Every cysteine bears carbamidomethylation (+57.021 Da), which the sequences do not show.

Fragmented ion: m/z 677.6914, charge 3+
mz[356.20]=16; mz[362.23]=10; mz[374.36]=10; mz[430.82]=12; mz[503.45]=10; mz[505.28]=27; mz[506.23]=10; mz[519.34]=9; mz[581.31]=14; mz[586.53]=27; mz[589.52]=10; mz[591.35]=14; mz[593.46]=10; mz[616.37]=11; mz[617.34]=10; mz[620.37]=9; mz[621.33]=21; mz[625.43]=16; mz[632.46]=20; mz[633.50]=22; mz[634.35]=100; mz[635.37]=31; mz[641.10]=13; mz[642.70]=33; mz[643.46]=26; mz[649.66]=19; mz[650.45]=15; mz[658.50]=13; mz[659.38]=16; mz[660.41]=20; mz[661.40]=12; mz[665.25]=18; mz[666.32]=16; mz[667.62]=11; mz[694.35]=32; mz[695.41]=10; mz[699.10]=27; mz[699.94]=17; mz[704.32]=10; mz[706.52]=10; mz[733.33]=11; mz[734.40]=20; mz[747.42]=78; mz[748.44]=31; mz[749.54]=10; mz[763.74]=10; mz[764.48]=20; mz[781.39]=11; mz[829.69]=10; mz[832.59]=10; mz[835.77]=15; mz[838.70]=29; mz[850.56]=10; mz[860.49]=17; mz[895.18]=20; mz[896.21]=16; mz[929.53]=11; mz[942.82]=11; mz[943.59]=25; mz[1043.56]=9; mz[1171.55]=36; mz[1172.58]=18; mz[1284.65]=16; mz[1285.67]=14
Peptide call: LELPQLSDFGALLEE(+14.02)QSK [85%] or LELPQLSDFGALLE(+14.02)EQSK [5%]
Too few site-determining ions to place the modification firmly.
PTMs: methylation on E15 | Monoisotopic mass: 2030.0572 Da | Mass error: -2.4 ppm | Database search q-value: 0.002 | Residues whose order the peaks leave open: L1-E2, P4-Q5, S7-F9, G10-A11, Q16-K18
Peak identities, assuming the first:
ion	m/z
b3	356.20
y3	362.23
y6(2+)	374.36
y7(2+)	430.82
y4	505.28
y4 iso1	506.23
b5	581.31
b11(2+)	586.53
y5	634.35
y5 iso1	635.37
b12(2+)	642.70
b6	694.35
b6 iso1	695.41
y6	747.42
y6 iso1	748.44
y15(2+)	838.70
y7	860.49
y16(2+)	895.18
b9	1043.56
b11	1171.55
b11 iso1	1172.58
b12	1284.65
b12 iso1	1285.67

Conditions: Peptides were produced with trypsin as the protease. The mass spectrometer used for acquisition was LTQ Orbitrap Velos. Fragment tolerance: 0.5 m/z.